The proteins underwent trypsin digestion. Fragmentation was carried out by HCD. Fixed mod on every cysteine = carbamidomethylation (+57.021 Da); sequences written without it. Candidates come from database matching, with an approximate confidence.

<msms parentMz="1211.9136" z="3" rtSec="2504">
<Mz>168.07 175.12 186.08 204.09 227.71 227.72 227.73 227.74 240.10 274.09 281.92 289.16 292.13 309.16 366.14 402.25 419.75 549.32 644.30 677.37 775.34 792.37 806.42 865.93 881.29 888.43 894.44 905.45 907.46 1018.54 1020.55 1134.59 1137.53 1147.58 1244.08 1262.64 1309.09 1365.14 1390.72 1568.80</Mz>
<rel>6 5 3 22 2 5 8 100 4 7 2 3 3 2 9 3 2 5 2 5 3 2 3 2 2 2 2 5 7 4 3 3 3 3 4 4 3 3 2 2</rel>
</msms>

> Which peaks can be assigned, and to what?
175.12 [y(1)], 289.16 [y(2)], 402.25 [y(3)], 549.32 [y(4)], 677.37 [y(5)], 806.42 [y(6)], 907.46 [y(7)], 1020.55 [y(8)], 1134.59 [y(9)], 1262.64 [y(10)], 1390.72 [y(11)], 865.93 [y(14)(2+)], 894.44 [y(15)(2+)], 1137.53 [y(19)(2+)], 1244.08 [y(22)(2+)], 1365.14 [y(24)(2+)], 792.37 [b(6)], 905.45 [b(7)], 1018.54 [b(8)], 1147.58 [b(9)], 644.30 [b(5)-17], 775.34 [b(6)-17], 888.43 [b(7)-17]

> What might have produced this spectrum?
QIYQQMLLEGGVNQEDGPDQQQNLTEQFLNR [0.99]

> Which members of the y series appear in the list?
y1, y2, y3, y4, y5, y6, y7, y8, y9, y10, y11, y14, y15, y19, y22 and y24.

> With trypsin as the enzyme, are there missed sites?
Zero.

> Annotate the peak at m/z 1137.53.
That peak, m/z 1137.53, is y(19)(2+): the last 19 residues (NQEDGPDQQQNLTEQFLNR), charge 2+.

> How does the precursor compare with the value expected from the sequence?
The deviation from the calculated m/z of 1211.9128 is +0.7 ppm.